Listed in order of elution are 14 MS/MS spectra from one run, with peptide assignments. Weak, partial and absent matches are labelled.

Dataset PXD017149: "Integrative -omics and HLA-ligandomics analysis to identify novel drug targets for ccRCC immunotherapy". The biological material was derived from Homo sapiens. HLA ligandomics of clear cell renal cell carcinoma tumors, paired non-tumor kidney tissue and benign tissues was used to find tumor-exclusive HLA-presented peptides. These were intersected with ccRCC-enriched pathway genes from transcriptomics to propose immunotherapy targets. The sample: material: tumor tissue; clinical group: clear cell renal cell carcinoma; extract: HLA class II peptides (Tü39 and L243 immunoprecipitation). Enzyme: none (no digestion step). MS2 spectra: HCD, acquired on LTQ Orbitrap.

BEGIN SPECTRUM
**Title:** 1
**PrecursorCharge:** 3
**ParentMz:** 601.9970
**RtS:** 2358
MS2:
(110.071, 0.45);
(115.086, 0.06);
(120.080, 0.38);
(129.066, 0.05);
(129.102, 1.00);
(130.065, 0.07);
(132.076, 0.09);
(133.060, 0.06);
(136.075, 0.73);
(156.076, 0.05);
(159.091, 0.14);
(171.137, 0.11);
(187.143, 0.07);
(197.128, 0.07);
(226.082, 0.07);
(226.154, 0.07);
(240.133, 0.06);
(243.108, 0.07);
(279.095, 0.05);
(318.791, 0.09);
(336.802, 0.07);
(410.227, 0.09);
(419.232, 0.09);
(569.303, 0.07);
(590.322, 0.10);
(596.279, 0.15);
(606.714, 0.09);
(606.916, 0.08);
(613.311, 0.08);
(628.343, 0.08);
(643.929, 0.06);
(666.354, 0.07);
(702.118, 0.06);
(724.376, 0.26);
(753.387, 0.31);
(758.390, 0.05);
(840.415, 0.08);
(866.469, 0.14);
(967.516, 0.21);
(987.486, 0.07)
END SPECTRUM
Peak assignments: {"y5": 590.322, "y6": 753.387, "y7": 866.469, "y8": 967.516, "b4": 596.279, "b5": 724.376, "b6(2+)": 419.232, "b6-H2O(2+)": 410.227, "imm F": 120.080, "imm Y": 136.075}
What it could be:
* REYFKITLYGRTKE 0.90
Modifications: none
Precursor error: +0.7 ppm
Residues whose order the peaks leave open: R1-F4, G10-E14

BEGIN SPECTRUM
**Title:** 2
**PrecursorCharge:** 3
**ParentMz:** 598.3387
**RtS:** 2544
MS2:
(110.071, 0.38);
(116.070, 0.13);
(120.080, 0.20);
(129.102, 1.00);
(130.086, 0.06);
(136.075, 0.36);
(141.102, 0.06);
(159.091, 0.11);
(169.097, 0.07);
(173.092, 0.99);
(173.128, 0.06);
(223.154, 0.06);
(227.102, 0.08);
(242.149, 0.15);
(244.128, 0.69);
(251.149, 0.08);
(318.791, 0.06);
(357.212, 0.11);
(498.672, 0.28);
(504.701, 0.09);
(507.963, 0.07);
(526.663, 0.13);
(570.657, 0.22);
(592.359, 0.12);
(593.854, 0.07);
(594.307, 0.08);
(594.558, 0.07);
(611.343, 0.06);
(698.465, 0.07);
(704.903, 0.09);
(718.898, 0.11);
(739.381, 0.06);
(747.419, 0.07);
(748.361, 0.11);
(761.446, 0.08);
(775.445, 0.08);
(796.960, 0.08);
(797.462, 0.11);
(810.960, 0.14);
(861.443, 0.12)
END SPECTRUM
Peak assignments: {"y2": 173.092, "y3": 244.128, "y4": 357.212, "b12(2+)": 718.898, "b13(2+)": 775.445, "b14(2+)": 810.960, "imm H": 110.071, "imm W": 159.091}
What it could be:
* KSGRWVMLKNVHLAPG 0.60

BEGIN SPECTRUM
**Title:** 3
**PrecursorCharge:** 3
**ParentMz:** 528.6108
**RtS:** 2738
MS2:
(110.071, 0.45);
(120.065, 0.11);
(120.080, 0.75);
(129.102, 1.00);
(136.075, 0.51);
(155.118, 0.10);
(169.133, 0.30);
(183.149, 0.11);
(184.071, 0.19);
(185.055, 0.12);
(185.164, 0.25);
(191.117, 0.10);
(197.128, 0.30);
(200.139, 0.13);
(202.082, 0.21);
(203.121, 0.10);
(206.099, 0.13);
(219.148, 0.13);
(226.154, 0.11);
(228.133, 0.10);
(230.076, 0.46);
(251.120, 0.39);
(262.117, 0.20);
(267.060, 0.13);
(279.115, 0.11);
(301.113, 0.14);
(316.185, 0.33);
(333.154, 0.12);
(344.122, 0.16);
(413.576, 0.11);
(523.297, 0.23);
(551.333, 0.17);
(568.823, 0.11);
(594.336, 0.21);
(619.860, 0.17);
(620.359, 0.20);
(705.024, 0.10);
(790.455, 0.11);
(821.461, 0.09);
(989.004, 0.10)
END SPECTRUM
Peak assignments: {"y1": 120.065, "y3": 316.185, "y11(2+)": 568.823, "b2": 230.076, "b3": 301.113, "a2": 202.082, "int. AFN": 333.154, "imm H": 110.071, "imm F": 120.080}
What it could be:
* NDAFNLASAHKVPVT 0.90
Modifications: none
Precursor error: +0.1 ppm
Residues whose order the peaks leave open: N1-D2, N5-V12, P13-V14

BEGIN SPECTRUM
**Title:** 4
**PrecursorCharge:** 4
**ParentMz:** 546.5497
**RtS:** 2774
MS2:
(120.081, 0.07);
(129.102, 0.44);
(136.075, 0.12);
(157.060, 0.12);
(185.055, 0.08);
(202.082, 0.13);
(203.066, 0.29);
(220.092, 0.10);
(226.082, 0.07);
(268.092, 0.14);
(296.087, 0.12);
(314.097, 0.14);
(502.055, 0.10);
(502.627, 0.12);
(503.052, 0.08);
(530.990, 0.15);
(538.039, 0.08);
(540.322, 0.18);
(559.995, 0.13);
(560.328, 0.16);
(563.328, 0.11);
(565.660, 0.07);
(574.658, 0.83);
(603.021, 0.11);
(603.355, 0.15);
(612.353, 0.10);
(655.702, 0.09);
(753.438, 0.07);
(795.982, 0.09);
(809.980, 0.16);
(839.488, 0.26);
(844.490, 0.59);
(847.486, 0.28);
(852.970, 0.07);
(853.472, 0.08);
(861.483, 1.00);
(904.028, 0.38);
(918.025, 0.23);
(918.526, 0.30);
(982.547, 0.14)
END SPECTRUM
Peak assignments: {"y2": 220.092, "b13(2+)": 753.438, "b13(3+)": 502.627, "b14(2+)": 809.980, "b14(3+)": 540.322, "b15(2+)": 861.483, "b15(3+)": 574.658, "b16(2+)": 918.025, "b16(3+)": 612.353, "b17(2+)": 982.547, "y2-H2O": 202.082, "y2-NH3": 203.066, "b15-NH3(2+)": 852.970, "imm F": 120.081, "imm Y": 136.075, "b15-NH3(2+) iso1": 853.472, "b16(2+) iso1": 918.526}
What it could be:
* GGKKLRVFVYRNSLCIENS 0.90
Modifications: none
Precursor error: +0.7 ppm
Residues whose order the peaks leave open: G1-S13, N18-S19

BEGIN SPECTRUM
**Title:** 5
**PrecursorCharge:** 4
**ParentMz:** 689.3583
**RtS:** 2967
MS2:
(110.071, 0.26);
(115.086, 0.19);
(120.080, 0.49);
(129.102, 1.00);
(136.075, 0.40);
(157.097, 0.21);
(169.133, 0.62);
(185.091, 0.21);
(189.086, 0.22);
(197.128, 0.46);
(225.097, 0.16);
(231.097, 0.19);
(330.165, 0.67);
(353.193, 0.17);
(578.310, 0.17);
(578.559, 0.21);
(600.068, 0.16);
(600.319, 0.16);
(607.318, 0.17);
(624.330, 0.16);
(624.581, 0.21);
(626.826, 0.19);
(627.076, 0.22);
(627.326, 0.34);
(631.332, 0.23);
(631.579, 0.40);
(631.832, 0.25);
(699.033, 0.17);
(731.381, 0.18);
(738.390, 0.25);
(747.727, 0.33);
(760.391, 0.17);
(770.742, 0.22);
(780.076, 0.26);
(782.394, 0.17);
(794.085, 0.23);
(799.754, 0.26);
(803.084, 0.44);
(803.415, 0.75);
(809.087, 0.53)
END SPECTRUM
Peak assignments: {"y3": 330.165, "b3": 353.193, "b6": 782.394, "b17(3+)": 747.727, "b18(3+)": 780.076, "b19(3+)": 809.087, "imm H": 110.071, "imm F": 120.080}
What it could be:
* KSHKWDRELISERWKNFPSPVD 0.60

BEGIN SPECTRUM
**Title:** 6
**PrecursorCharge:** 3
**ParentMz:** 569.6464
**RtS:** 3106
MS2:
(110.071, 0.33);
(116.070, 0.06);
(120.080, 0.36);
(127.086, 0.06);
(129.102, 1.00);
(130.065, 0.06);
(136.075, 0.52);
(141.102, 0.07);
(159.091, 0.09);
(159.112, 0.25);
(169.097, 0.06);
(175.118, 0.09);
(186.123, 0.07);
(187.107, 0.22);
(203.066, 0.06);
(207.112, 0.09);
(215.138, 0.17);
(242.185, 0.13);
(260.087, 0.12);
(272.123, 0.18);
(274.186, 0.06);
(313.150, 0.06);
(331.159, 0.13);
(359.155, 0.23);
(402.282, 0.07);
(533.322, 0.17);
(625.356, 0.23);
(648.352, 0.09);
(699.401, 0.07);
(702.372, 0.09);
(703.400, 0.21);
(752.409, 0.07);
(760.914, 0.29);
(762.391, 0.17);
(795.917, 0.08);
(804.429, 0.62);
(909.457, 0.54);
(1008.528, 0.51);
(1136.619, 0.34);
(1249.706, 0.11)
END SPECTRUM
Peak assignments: {"y1": 175.118, "y2": 274.186, "y3": 402.282, "y4": 533.322, "y5": 648.352, "y6": 762.391, "y7": 909.457, "y8": 1008.528, "y9": 1136.619, "y10": 1249.706, "y10(2+)": 625.356, "y12(2+)": 703.400, "y13(2+)": 760.914, "y14(2+)": 804.429, "b2": 187.107, "b4": 359.155, "b7": 699.401, "y14-NH3(2+)": 795.917, "b2-H2O": 169.097, "a2": 159.112, "a4": 331.159, "int. SD": 203.066, "int. IK": 242.185, "int. SDG": 260.087, "int. DGV": 272.123, "imm F": 120.080}
What it could be:
* VSDGVIKVFNDMKVR 0.99
Modifications: none
Precursor error: -0.7 ppm
Residues whose order the peaks leave open: none

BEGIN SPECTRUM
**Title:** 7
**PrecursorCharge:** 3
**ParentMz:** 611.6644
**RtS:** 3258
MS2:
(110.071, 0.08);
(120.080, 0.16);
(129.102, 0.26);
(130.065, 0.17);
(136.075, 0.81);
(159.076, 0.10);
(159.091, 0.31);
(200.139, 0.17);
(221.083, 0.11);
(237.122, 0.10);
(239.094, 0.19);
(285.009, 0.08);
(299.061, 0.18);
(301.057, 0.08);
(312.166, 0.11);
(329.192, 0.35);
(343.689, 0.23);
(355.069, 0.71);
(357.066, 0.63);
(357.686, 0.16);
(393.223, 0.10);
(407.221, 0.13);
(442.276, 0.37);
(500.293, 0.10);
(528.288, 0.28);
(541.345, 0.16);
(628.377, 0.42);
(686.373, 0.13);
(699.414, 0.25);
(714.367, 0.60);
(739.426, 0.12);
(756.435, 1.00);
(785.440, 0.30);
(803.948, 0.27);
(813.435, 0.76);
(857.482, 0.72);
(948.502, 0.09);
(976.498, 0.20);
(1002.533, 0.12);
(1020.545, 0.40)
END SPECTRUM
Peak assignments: {"y3": 329.192, "y4": 442.276, "y5": 541.345, "y6": 628.377, "y7": 699.414, "y8": 756.435, "y9": 857.482, "y10": 1020.545, "b5": 528.288, "b6": 714.367, "b6(2+)": 357.686, "b7": 813.435, "b7(2+)": 407.221, "b8": 976.498, "y3-NH3": 312.166, "y10-H2O": 1002.533, "a5": 500.293, "a6": 686.373, "a7": 785.440, "a8": 948.502, "int. TG": 159.076, "imm Y": 136.075, "imm W": 159.091}
What it could be:
* SGRQVWVYTGASVLGPR 0.99
Modifications: none
Precursor error: +1.1 ppm
Residues whose order the peaks leave open: S1-V5, G15-R17

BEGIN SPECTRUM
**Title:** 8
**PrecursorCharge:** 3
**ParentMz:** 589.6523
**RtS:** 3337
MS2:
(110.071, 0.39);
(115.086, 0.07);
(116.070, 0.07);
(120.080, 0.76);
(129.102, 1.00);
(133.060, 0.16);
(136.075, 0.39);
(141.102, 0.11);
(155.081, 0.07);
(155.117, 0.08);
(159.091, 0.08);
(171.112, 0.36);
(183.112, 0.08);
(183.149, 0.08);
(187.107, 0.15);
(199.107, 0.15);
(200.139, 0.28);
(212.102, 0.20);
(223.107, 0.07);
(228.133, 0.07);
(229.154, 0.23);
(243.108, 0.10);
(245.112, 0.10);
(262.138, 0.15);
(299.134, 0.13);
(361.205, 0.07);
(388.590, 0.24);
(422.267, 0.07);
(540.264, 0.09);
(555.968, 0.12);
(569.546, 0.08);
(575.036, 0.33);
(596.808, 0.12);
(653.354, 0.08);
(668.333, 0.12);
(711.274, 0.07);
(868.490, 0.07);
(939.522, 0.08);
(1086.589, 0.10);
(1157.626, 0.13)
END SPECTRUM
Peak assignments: {"y2": 262.138, "y3": 361.205, "y8": 868.490, "y9": 939.522, "y10": 1086.589, "y11": 1157.626, "y16(3+)": 555.968, "b2": 199.107, "y2-NH3": 245.112, "a2": 171.112, "int. PNS": 299.134, "imm H": 110.071, "imm F": 120.080}
What it could be:
* TPPNSIAFASGHLLVKD 0.90
Modifications: none
Precursor error: -0.7 ppm
Residues whose order the peaks leave open: P3-I6, S10-L14, K16-D17

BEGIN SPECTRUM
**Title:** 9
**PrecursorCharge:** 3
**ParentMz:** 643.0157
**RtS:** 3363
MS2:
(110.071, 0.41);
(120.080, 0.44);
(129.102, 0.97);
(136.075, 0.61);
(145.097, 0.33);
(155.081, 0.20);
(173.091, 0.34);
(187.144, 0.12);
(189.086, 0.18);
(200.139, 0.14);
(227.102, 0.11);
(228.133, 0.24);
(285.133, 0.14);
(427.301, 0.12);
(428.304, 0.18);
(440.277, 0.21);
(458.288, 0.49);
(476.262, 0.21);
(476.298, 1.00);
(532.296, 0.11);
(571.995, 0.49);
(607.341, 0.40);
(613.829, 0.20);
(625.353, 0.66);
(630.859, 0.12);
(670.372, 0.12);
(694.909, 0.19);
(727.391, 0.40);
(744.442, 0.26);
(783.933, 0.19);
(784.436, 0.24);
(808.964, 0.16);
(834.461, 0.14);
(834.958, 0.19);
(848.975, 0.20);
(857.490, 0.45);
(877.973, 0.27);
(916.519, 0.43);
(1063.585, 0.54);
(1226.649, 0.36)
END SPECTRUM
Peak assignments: {"y9": 916.519, "y10": 1063.585, "y10(2+)": 532.296, "y11": 1226.649, "y11(2+)": 613.829, "y12(2+)": 670.372, "y13(2+)": 727.391, "y14(2+)": 783.933, "y15(2+)": 834.461, "y16(2+)": 877.973, "b2": 173.091, "b2-H2O": 155.081, "a2": 145.097, "imm F": 120.080, "imm Y": 136.075, "y14(2+) iso1": 784.436, "y15(2+) iso1": 834.958}
What it could be:
* ATSTINLYFGSKVRSPVS 0.90
Modifications: none
Precursor error: +2.2 ppm
Residues whose order the peaks leave open: A1-T2, G10-S18

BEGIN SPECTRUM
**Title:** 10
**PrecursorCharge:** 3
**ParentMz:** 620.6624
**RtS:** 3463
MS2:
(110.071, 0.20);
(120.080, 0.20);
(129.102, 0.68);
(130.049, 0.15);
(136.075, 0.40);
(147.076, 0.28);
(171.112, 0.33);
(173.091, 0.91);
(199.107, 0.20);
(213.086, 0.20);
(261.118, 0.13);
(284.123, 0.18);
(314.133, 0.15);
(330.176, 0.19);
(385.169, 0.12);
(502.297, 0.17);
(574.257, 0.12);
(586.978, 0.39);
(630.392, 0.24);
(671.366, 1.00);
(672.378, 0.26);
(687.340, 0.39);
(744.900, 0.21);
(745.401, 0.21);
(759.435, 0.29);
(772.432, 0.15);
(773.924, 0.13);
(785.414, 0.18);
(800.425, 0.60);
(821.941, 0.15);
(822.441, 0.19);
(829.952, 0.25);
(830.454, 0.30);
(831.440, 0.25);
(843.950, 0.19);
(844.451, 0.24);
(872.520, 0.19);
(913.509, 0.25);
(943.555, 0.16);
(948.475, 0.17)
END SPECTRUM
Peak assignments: {"y1": 147.076, "y2": 261.118, "y4": 502.297, "y5": 630.392, "y6": 759.435, "y7": 872.520, "y8": 943.555, "y14(2+)": 773.924, "y15(2+)": 831.440, "y16(3+)": 586.978, "b2": 199.107, "b3": 314.133, "b4": 385.169, "b15(2+)": 800.425, "y1-NH3": 130.049, "a2": 171.112, "int. PDA": 284.123}
What it could be:
* TPDAMKAAMALEKKLNQ 0.99
Modifications: none
Precursor error: +0.5 ppm
Residues whose order the peaks leave open: M5-M9, K14-L15

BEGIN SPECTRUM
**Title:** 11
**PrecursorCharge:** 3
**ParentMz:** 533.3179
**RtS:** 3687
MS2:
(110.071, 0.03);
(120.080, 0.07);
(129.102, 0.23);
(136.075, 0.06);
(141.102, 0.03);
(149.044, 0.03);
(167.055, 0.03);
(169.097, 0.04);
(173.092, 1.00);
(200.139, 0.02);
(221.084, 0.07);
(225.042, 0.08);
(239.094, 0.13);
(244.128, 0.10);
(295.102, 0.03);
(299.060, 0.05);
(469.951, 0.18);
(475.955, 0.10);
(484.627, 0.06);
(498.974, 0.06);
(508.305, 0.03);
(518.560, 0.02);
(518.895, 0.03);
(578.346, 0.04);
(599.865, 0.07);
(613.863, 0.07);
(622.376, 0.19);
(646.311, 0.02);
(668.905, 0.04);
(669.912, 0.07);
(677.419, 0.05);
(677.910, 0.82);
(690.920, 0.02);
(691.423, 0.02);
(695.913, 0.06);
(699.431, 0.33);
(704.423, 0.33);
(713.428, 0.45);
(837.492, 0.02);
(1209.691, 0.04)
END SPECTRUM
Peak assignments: {"y2": 173.092, "y3": 244.128, "b10(2+)": 578.346, "b11(2+)": 613.863, "b12(2+)": 677.910, "b13(2+)": 713.428, "b7-NH3": 837.492, "b11-NH3": 1209.691, "b12-H2O(2+)": 668.905, "b13-H2O(2+)": 704.423, "int. AP-CO": 141.102, "int. AP": 169.097, "int. AK": 200.139}
What it could be:
* [+42.0106]-SSLIRRVISTAKAPG 0.90
Modifications: acetylation on the N-terminus
Precursor error: +0.5 ppm
Residues whose order the peaks leave open: S1-T10, P14-G15

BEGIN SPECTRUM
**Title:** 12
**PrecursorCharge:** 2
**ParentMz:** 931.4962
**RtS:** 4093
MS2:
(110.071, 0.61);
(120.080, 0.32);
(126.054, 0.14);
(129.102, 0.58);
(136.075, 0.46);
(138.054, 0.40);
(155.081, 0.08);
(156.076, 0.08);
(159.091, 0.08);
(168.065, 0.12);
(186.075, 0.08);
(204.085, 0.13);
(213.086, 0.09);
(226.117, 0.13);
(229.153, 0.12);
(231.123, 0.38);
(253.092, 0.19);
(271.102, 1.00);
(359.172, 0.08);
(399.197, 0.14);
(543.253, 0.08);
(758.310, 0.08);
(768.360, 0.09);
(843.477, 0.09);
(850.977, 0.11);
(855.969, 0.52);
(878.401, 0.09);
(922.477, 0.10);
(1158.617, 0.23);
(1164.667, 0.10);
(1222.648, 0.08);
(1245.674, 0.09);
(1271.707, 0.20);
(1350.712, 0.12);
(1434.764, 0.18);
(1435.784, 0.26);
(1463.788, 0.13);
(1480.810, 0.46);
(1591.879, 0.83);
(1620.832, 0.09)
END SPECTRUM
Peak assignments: {"y2": 271.102, "y3": 399.197, "y9": 1158.617, "y10": 1271.707, "y11": 1434.764, "y13": 1620.832, "b12": 1350.712, "b13": 1463.788, "b14": 1591.879, "y2-H2O": 253.092, "b15-H2O(2+)": 855.969, "a13": 1435.784, "p-H2O(2+)": 922.477, "imm H": 110.071, "imm F": 120.080, "imm Y": 136.075}
What it could be:
* AGLGEYLFERLTLKHD 0.90
Modifications: none
Precursor error: +2.4 ppm
Residues whose order the peaks leave open: A1-L3, G4-E5, F8-T12, H15-D16

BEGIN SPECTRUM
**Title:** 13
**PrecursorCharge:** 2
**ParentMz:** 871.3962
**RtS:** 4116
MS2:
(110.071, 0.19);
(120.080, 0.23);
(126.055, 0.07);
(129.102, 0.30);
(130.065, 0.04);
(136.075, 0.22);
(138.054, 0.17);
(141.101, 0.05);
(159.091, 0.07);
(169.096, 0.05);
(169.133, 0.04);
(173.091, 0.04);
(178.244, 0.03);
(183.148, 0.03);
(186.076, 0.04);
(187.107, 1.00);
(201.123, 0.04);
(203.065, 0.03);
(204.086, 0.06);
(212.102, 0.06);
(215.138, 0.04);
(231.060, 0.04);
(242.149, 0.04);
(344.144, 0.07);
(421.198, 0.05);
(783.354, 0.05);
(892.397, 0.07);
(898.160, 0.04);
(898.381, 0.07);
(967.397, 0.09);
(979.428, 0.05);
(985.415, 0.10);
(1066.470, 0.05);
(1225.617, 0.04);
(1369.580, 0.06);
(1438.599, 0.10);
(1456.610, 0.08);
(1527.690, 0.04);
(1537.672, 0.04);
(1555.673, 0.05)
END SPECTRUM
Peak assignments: {"y2": 187.107, "b2": 231.060, "b3": 344.144, "b7": 892.397, "b8": 979.428, "b12": 1369.580, "b13": 1456.610, "b14": 1555.673, "y2-H2O": 169.096, "b13-H2O": 1438.599, "b14-H2O": 1537.672, "a2": 203.065, "a14": 1527.690, "int. LQ": 242.149, "int. PWH": 421.198, "imm H": 110.071, "imm F": 120.080, "imm W": 159.091}
What it could be:
* DDLQPWHSFGADSVPA 0.90
Modifications: none
Precursor error: +2.0 ppm
Residues whose order the peaks leave open: Q4-H7, F9-D12, P15-A16

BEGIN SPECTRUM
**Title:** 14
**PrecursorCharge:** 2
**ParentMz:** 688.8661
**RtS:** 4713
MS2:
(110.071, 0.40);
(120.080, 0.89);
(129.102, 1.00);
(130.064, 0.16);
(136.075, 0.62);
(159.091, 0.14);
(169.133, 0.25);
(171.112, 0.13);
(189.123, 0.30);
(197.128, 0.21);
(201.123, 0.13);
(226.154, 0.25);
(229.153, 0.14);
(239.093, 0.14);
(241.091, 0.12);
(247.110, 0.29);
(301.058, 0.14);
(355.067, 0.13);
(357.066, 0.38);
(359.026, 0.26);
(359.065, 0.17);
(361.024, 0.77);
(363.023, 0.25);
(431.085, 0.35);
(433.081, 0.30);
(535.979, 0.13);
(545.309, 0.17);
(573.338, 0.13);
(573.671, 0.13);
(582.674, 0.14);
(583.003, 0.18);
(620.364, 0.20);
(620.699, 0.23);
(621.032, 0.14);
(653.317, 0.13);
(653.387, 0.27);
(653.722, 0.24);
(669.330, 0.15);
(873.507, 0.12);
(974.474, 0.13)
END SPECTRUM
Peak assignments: {"y2": 189.123, "b2": 171.112, "b10-H2O": 974.474, "imm F": 120.080}
What it could be:
* AVGQIMTFGSPVIG 0.60